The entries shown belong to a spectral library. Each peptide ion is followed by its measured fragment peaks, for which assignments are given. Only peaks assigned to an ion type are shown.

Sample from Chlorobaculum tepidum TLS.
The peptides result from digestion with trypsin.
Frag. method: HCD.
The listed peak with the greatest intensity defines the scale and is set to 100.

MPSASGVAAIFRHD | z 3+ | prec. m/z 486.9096
238.119 25 internal PSA-H2O
256.129 20 internal PSA
271.104 18 y2+
379.702 16 y6++
443.230 17 y13+++
499.251 22 internal PSASGV
574.274 100 y4+
615.814 20 y12++
664.341 18 y13++
687.358 77 y5+
758.394 83 y6+
829.430 95 y7+
928.501 15 y8+
985.520 27 y9+
1072.552 33 y10+
1143.586 17 y11+
Chance of being right: 0.99

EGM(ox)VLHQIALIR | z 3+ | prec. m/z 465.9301
271.176 15 y2-NH3+
288.203 25 y2+
316.096 72 b3-H2O+
379.209 13 internal LHQ
401.287 39 y3+
425.766 41 y7++
472.324 100 y4+
482.309 16 y8++
585.408 54 y5+
713.466 58 y6+
850.525 22 y7+
Chance of being right: 0.99